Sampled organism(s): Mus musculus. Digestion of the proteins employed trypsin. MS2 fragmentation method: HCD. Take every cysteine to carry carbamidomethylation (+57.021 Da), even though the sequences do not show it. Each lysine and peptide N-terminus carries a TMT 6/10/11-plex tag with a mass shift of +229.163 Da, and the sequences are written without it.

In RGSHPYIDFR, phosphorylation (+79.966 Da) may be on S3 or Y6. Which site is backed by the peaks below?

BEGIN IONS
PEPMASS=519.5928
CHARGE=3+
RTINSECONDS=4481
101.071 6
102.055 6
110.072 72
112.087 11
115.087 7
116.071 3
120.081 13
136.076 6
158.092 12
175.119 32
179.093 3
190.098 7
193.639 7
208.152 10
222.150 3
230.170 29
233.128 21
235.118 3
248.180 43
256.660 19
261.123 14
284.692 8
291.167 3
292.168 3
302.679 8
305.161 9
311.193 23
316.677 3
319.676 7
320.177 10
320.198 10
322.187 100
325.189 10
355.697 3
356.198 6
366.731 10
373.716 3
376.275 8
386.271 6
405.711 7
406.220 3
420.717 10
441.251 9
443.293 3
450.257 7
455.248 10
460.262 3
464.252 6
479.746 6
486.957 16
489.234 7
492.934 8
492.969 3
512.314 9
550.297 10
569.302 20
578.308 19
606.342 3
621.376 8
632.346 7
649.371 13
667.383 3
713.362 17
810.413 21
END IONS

On the basis of y6 2+ at 405.711, y5 at 713.362 and y6 at 810.413, the site that fits is S3, not Y6. S3 is the site: RGS(ph)HPYIDFR.

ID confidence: near certain
Labelled peaks: 175.119 = y1; 322.187 = y2; 550.297 = y4; 713.362 = y5; 810.413 = y6; 405.711 = y6 2+; 386.271 = b1; 193.639 = b1 2+; 443.293 = b2; 222.150 = b2 2+; 158.092 = y1-NH3; 305.161 = y2-NH3; 512.314 = b3-H3PO4; 256.660 = b3-H3PO4 2+; 649.371 = b4-H3PO4; 325.189 = b4-H3PO4 2+; 373.716 = b5-H3PO4 2+; 455.248 = b6-H3PO4 2+; 569.302 = b8-H3PO4 2+; 233.128 = internal PY-CO; 235.118 = internal HP; 261.123 = internal PY; 489.234 = internal PYID; 110.072 = immonium H; 112.087 = immonium R-NH3; 120.081 = immonium F; 136.076 = immonium Y; 230.170 = whole tag